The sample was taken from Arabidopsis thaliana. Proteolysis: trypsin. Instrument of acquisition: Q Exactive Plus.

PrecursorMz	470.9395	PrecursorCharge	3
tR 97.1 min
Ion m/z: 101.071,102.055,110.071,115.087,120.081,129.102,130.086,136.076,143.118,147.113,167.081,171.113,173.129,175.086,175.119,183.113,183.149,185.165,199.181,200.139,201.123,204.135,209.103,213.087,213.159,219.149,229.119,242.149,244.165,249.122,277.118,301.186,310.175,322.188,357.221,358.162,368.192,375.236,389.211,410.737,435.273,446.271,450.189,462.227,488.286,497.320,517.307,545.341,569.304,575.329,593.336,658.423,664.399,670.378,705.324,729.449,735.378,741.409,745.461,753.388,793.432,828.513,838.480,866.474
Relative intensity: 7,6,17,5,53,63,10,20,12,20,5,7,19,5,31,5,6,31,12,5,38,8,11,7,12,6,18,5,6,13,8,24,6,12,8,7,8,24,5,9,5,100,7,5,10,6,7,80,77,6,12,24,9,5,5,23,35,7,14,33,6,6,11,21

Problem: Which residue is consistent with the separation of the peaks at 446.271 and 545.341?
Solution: A gap of 99.070 fits valine (V), residue mass 99.068.

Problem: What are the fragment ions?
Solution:
y(1) 175.119
y(3) 375.236
y(4) 446.271
y(5) 545.341
y(6) 658.423
y(7) 745.461
b(3) 357.221
b(5) 569.304
b(7) 753.388
b(8) 866.474
b(7)-H2O 735.378
b(7)-H2O^2 368.192
a(8) 838.480
internal-VA-CO 143.118
internal-VA 171.113
internal-SL-CO 173.129
internal-SL-H2O 183.113
internal-LV-CO 185.165
internal-SL 201.123
internal-PD 213.087
internal-LV 213.159

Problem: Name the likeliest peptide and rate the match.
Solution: SRLPDPSLVASLR, probability 99%

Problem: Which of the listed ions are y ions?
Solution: y1, y3, y4, y5, y6 and y7.

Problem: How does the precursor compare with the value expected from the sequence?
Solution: Calculated m/z: 470.9403; error: -1.7 ppm.

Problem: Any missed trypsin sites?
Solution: Cleavage was missed after R2, for a total of 1.

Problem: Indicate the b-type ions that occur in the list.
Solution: b3, b5, b7 and b8.